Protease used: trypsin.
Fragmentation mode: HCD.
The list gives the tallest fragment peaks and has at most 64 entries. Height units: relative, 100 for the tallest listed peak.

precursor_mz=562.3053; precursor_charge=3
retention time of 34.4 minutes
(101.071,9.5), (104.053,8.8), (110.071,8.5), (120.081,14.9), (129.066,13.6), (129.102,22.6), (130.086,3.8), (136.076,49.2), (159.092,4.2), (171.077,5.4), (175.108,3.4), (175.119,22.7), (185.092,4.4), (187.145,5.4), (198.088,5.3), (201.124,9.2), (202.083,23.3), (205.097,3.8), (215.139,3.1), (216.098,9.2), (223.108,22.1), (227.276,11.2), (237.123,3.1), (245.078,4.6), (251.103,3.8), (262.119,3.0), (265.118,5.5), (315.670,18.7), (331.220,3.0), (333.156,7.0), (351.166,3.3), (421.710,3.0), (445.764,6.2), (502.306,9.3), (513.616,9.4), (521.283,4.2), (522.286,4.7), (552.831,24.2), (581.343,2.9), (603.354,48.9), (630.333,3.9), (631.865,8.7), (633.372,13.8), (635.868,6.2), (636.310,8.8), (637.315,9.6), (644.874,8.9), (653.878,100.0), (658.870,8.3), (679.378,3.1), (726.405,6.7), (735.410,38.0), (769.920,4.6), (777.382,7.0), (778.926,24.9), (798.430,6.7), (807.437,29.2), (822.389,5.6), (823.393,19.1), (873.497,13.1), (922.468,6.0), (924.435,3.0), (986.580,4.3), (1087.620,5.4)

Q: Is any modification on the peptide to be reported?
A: No, none.

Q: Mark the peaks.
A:
a2 101.071
F immonium 120.081
b2 129.066
Y immonium 136.076
y1 175.119
TI-CO internal 187.145
b3-H2O 198.088
TI internal 215.139
b3 216.098
SY-CO internal 223.108
YT-CO internal 237.123
SY internal 251.103
YT internal 265.118
y7²⁺ 445.764
y8²⁺ 502.306
y9²⁺ 552.831
y10²⁺ 603.354
y5 633.372
y11-H2O²⁺ 644.874
y11²⁺ 653.878
y12-H2O²⁺ 726.405
y12²⁺ 735.410
y13-H2O²⁺ 769.920
b8-H2O 777.382
y13²⁺ 778.926
y14-H2O²⁺ 798.430
y14²⁺ 807.437
y7-NH3 873.497
y8-NH3 986.580
y9-NH3 1087.620

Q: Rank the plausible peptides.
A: AGSYTTTITRPTLFR (0.99)

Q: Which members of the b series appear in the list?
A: b2 and b3.